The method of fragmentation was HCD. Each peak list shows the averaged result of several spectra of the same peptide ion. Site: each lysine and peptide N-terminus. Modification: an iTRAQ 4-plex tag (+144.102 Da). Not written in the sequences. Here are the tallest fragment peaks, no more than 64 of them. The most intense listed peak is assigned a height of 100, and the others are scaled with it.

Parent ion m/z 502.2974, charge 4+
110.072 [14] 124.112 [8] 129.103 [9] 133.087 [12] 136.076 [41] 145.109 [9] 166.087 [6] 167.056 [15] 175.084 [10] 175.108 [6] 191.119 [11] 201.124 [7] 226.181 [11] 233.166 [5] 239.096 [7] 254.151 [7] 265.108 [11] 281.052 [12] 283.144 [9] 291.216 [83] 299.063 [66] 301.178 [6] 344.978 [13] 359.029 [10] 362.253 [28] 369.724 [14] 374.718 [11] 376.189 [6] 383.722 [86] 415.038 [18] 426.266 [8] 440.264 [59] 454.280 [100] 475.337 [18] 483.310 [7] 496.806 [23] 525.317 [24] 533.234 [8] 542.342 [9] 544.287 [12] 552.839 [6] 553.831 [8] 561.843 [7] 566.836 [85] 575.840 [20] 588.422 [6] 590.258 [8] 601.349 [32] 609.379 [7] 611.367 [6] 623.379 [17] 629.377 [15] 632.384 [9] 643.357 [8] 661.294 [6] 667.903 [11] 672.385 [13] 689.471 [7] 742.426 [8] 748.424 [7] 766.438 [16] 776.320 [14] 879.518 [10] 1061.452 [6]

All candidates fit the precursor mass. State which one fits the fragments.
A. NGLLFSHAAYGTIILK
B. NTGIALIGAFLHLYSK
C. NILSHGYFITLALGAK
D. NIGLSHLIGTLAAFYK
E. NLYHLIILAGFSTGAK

Choice D (NIGLSHLIGTLAAFYK).

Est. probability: 0.99
Peak identities: 110.072 immonium H | 136.076 immonium Y | 145.109 intact tag | 201.124 int. LS | 291.216 y1 | 301.178 y3^2 | 374.718 b6-18^2 | 383.722 b6^2 | 440.264 b7^2 | 454.280 y2 | 496.806 b8^2 | 525.317 b9^2 | 542.342 b4 | 566.836 b10-18^2 | 575.840 b10^2 | 601.349 y3 | 611.367 b5-18 | 623.379 b11-18^2 | 629.377 b5 | 632.384 b11^2 | 667.903 b12^2 | 672.385 y4 | 748.424 b6-18 | 766.438 b6 | 879.518 b7